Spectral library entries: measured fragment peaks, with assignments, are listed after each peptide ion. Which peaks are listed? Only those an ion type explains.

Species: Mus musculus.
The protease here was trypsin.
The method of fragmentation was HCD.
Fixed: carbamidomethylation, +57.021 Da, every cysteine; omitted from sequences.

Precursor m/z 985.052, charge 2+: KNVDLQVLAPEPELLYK
136.076=0.12 immonium Y|147.113=0.17 y1|199.107=0.06 int. PE-CO
226.119=0.07 b2-NH3|227.102=0.23 int. PE|228.135=0.05 int. QV
242.150=0.06 int. LQ|243.147=0.06 b2|292.164=0.06 y2-H2O
310.176=0.37 y2|324.200=0.05 b3-H2O|325.186=0.06 b3-NH3
329.146=0.07 int. NVD|340.187=0.20 int. PEL|342.213=0.15 b3
357.174=0.06 int. DLQ|423.262=0.17 y3|439.230=0.07 b4-H2O
440.216=0.06 b4-NH3|442.227=0.04 int. NVDL|453.197=0.15 int. PEPE
456.245=0.08 int. VDLQ|457.241=0.29 b4|536.348=0.16 y4
542.327=0.04 a5|552.307=0.05 b5-H2O|566.280=0.12 int. PEPEL
570.327=0.22 b5|679.366=0.17 int. PEPELL|681.360=0.13 b6-NH3
698.385=0.24 b6|717.390=0.08 b13^2|762.439=0.50 y6
769.458=0.09 a7|780.435=0.08 b7-NH3|797.451=0.37 b7
891.472=0.05 y7|893.509=0.07 b8-NH3|910.537=0.35 b8
964.554=0.08 b9-NH3|976.537=0.15 p-NH3^2|981.575=0.58 b9
988.536=1.00 y8|1059.572=0.64 y9|1172.656=0.57 y10
1207.669=0.22 b11|1271.729=0.33 y11|1382.759=0.14 y12-NH3
1399.788=0.15 y12|1433.754=0.08 b13|1512.868=0.12 y13
1546.839=0.07 b14|1627.902=0.10 y14
Reliability: secure, 99%

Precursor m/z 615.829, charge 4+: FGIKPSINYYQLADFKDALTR
175.119=1.00 y1|186.123=0.41 y3-H2O^2|425.741=0.21 y7^2
429.248=0.17 b8^2|460.286=0.24 y4|483.252=0.24 y8^2
518.775=0.17 y9^2|557.304=0.14 y5-H2O|575.314=0.55 y5
630.336=0.39 y11-H2O^2|630.833=0.43 y11-NH3^2|639.347=0.21 y11^2
703.402=0.22 y6|720.879=0.32 y12^2|743.444=0.50 b7
802.400=0.14 y13^2|850.479=0.19 y7|857.484=0.41 b8
965.501=0.25 y8|999.512=0.17 y17-NH3^2|1003.522=0.19 b9-NH3
1036.539=0.46 y9|1149.619=0.18 y10
Reliability: secure, 99%